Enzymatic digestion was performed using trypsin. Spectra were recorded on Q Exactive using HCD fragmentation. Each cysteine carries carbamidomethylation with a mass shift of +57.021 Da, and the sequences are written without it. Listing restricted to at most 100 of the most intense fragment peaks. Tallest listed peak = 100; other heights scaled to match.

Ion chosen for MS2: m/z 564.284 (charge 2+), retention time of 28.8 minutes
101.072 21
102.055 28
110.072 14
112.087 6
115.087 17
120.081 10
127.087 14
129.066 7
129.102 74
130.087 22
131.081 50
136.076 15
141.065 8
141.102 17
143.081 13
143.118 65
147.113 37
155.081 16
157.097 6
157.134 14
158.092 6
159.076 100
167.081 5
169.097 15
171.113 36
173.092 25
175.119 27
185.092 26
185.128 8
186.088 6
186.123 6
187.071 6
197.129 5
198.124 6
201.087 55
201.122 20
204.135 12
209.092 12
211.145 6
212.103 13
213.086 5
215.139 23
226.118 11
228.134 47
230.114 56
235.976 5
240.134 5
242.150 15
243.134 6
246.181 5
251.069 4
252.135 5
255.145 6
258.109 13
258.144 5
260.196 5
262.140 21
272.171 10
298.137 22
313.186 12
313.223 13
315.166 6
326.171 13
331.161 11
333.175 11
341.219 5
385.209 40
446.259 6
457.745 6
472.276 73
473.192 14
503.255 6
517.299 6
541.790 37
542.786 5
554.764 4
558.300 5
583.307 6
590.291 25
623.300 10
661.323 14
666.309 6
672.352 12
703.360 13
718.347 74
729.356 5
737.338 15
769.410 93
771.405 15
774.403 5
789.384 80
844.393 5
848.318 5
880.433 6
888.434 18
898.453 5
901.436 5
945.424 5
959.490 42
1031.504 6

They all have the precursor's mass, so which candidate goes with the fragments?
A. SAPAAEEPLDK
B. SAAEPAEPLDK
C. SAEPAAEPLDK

Selected: B, SAAEPAEPLDK.

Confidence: 99%
Peak labels: 102.055 -> immonium E; 129.102 -> y1-H2O; 130.087 -> y1-NH3; 131.081 -> a2; 141.065 -> b2-H2O; 147.113 -> y1; 159.076 -> b2; 212.103 -> b3-H2O; 230.114 -> b3; 262.140 -> y2; 326.171 -> internal-PLD; 385.209 -> y7++; 472.276 -> y4; 583.307 -> y5-H2O; 623.300 -> internal-PAEPLD; 672.352 -> y6; 769.410 -> y7; 898.453 -> y8